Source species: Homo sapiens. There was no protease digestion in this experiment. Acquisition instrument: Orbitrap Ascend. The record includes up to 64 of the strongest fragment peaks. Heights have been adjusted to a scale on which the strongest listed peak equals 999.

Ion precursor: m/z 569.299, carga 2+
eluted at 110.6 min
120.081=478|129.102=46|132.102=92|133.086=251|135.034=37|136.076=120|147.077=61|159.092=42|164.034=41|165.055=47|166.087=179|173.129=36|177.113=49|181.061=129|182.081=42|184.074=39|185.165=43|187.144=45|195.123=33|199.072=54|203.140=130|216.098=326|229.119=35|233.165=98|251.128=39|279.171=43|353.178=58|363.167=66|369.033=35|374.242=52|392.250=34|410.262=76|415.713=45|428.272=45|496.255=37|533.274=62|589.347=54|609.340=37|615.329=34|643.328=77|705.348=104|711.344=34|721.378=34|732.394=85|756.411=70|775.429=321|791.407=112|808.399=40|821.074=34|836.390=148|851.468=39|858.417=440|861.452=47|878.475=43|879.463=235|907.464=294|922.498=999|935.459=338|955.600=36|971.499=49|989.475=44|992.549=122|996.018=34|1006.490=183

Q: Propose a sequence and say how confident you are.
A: SQFWRMVAL (confidence 99%)

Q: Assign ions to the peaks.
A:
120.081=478 F immonium|129.102=46 ?|132.102=92 y1|133.086=251 ?|135.034=37 ?|136.076=120 ?|147.077=61 ?|159.092=42 W immonium|164.034=41 ?|165.055=47 ?|166.087=179 ?|173.129=36 ?|177.113=49 ?|181.061=129 ?|182.081=42 ?|184.074=39 ?|185.165=43 ?|187.144=45 ?|195.123=33 ?|199.072=54 b2-17|203.140=130 y2|216.098=326 b2|229.119=35 ?|233.165=98 ?|251.128=39 ?|279.171=43 ?|353.178=58 b5(2+)|363.167=66 b3|369.033=35 ?|374.242=52 ?|392.250=34 ?|410.262=76 ?|415.713=45 ?|428.272=45 ?|496.255=37 ?|533.274=62 ?|589.347=54 y5|609.340=37 ?|615.329=34 ?|643.328=77 ?|705.348=104 b5|711.344=34 ?|721.378=34 ?|732.394=85 ?|756.411=70 ?|775.429=321 y6|791.407=112 ?|808.399=40 a6|821.074=34 ?|836.390=148 b6|851.468=39 ?|858.417=440 ?|861.452=47 ?|878.475=43 ?|879.463=235 ?|907.464=294 a7|922.498=999 y7|935.459=338 b7|955.600=36 ?|971.499=49 ?|989.475=44 b8-17|992.549=122 ?|996.018=34 ?|1006.490=183 b8